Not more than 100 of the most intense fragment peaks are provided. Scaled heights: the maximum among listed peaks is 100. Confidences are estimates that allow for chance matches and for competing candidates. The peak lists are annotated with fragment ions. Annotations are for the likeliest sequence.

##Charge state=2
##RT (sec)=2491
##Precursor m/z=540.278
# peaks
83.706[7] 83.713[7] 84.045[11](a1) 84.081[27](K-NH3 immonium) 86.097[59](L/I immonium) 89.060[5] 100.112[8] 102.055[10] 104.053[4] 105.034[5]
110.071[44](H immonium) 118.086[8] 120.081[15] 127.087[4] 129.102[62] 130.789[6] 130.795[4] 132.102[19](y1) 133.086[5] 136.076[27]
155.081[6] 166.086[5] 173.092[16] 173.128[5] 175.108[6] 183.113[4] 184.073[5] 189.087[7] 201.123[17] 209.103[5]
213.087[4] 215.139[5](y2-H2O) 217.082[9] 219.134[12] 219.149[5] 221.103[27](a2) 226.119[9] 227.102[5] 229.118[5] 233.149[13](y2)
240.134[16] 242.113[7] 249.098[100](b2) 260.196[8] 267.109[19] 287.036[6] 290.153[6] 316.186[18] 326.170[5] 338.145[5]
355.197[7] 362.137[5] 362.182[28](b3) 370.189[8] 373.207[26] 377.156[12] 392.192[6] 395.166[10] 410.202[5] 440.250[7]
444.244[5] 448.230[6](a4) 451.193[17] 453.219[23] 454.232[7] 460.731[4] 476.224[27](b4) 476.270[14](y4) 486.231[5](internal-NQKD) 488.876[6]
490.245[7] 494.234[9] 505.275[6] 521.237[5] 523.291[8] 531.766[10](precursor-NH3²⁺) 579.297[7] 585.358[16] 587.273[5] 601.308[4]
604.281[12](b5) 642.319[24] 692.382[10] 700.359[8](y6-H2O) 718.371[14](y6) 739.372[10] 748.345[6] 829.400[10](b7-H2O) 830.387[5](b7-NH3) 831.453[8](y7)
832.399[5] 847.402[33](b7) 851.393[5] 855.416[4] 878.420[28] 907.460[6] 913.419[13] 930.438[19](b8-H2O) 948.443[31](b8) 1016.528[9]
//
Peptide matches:
#1 [Gln->pyro-Glu]-QHLNQKDTL | 99%
Formula: C46H74N14O16
Monoisotopic mass: 1078.5407 Da
Explained intensity: 42%
Bond coverage: 6 of 8
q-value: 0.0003
Taxon: Homo sapiens
Neutral mass: 1078.541 Da

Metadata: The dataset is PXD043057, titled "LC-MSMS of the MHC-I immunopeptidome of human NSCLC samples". Species sampled: Homo sapiens. The sample: material: lung tumor tissue; clinical group: non-small cell lung carcinoma; extract: MHC class I immunoprecipitation (W6/32), eluted peptides. The workflow contained no protease digestion step. The data come from orbitrap.